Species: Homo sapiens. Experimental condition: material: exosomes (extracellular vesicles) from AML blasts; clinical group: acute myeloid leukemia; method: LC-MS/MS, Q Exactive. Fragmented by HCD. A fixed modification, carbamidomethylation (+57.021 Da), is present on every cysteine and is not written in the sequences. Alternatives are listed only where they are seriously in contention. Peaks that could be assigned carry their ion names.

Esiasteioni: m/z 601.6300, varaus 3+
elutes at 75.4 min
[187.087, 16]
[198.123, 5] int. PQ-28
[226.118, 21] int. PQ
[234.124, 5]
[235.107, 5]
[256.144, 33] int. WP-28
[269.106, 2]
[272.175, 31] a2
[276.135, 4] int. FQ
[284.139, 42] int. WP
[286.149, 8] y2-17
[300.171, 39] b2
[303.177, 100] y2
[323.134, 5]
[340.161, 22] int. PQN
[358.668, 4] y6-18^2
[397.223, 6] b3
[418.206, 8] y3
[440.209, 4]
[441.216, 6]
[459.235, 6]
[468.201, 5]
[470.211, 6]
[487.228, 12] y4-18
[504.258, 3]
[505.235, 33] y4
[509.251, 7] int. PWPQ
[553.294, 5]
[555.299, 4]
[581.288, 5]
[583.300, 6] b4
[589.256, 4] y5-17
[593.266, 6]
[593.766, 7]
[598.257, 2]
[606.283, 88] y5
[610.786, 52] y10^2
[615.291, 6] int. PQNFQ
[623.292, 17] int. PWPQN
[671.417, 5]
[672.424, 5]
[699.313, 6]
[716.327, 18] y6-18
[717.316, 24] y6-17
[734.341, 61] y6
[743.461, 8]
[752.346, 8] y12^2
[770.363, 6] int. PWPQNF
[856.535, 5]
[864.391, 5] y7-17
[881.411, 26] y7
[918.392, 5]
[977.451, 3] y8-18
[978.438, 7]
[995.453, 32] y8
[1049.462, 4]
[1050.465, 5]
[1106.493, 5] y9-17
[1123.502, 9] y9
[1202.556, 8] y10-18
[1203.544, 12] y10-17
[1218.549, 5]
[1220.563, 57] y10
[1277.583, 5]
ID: LWPWPQNFQTSDQR, 0.99
Modifications: none
Error: +8.1 ppm
Backbone bonds with an ion: 11 of 13
Protein: Beta-hexosaminidase subunit alpha (HEXA, P06865)
Species: Homo sapiens
Neutral mass: 1801.868 Da